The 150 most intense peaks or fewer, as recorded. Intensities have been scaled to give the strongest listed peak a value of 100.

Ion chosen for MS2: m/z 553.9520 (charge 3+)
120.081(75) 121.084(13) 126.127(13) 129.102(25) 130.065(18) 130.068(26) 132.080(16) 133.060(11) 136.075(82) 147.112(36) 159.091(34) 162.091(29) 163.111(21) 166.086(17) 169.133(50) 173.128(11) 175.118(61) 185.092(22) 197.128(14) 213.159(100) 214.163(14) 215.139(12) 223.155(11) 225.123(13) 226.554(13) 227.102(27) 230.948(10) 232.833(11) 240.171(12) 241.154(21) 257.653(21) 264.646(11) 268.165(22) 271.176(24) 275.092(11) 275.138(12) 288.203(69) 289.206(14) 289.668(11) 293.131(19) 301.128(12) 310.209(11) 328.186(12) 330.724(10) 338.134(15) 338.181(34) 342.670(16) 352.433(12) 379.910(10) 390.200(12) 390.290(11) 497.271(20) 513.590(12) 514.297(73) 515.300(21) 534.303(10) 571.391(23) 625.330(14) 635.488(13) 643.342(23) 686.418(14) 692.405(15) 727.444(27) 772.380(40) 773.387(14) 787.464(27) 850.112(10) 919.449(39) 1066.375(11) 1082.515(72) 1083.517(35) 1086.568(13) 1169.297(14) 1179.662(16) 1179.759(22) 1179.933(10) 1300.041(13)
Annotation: 175.118 = y1 +R, 288.203 = y2 +L, 514.297 = y4 +PE, 257.653 = y4++, 643.342 = y5 +E, 772.380 = y6 +E, 919.449 = y7 +F, 1082.515 = y8 +Y, 241.154 = b2 +(+26)-TL, 328.186 = b3 +S, 289.668 = b5++ +LH, 271.176 = y2-NH3, 497.271 = y4-NH3, 625.330 = y5-H2O, 213.159 = a2, 227.102 = EP internal, 301.128 = HY internal, 338.181 = SLH internal, 120.081 = F immonium, 136.075 = Y immonium, 121.084 = F immonium iso1, 214.163 = a2 iso1, 289.206 = y2 iso1, 515.300 = y4 iso1, 773.387 = y6 iso1, 1083.517 = y8 iso1
Interpretation: (+26)-TLSLHYFEEPELR, probability 0.85
Modifications: an acetaldehyde adduct on the N-terminus; Calculated monoisotopic mass: 1658.8304 Da; Intensity explained: 53%; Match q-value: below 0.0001; Source protein: Cleavage and polyadenylation specificity factor subunit 1 (CPSF1, Q10570); Protein positions: 117-129; Protein's organism: Homo sapiens; Observed mass: 1658.834 Da; Order taken from the database: T1-L2, L4-H5, P10-E11

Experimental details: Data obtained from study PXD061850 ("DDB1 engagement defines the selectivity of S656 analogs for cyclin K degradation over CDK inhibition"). The sample under study is from Homo sapiens. The sample: strain: OCI-AML5; material: cells. The enzyme used for digestion was trypsin. The measurements used Q Exactive HF as the mass spectrometer and HCD for fragmentation.